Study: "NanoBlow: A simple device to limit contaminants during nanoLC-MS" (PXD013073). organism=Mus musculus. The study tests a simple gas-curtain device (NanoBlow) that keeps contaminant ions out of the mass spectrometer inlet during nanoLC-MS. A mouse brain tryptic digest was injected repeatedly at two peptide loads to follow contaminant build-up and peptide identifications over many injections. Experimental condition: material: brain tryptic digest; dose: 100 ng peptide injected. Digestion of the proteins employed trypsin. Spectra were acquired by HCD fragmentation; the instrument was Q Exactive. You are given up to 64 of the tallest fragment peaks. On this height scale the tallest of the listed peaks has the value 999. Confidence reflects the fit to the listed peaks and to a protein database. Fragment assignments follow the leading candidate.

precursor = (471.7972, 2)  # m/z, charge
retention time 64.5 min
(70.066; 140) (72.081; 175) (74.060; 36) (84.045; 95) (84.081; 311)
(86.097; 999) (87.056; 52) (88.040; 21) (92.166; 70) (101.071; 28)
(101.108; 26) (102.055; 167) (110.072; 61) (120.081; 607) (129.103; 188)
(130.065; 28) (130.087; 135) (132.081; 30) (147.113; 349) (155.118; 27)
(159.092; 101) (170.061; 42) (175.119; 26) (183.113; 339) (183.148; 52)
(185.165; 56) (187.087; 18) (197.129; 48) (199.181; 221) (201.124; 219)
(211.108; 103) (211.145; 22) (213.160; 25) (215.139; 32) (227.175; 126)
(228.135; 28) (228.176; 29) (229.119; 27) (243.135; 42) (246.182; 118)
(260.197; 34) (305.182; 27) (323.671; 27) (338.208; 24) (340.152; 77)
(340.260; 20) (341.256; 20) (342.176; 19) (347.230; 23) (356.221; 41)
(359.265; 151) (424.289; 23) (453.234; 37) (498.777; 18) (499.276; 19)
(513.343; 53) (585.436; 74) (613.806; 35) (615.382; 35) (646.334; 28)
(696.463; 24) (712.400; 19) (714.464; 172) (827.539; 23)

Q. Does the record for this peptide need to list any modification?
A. Negative.

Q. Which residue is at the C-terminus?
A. Lysine, written K.

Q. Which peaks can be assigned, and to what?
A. y1 = 147.113 | y2 = 246.182 | y3 = 359.265 | y5 = 585.436 | b2 = 229.119 | y1-H2O = 129.103 | y1-NH3 = 130.087 | y3-H2O = 341.256 | y6-H2O = 696.463 | b2-H2O = 211.108 | b3-H2O = 340.152 | b4-H2O = 453.234 | a1 = 102.055 | a2 = 201.124 | int LV-CO = 185.165 | int LI-CO = 199.181 | int LV = 213.160 | int EL-CO = 215.139 | int LI = 227.175 | int EL = 243.135 | int ELI-H2O = 338.208 | int LIL = 340.260 | int ELI = 356.221 | imm V = 72.081 | imm E-H2O = 84.045 | imm K-NH3 = 84.081 | imm L/I = 86.097 | imm K = 101.108

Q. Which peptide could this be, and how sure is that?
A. EVELILVK
Confidence: 0.98

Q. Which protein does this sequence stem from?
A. Sodium-dependent dopamine transporter (Slc6a3, Q61327), residues 28 to 35.

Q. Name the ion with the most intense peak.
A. At m/z 86.097 the ion is imm L/I, which denotes the immonium ion of leucine or isoleucine.

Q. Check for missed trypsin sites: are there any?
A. No missed sites.

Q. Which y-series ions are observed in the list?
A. y1, y2, y3 and y5.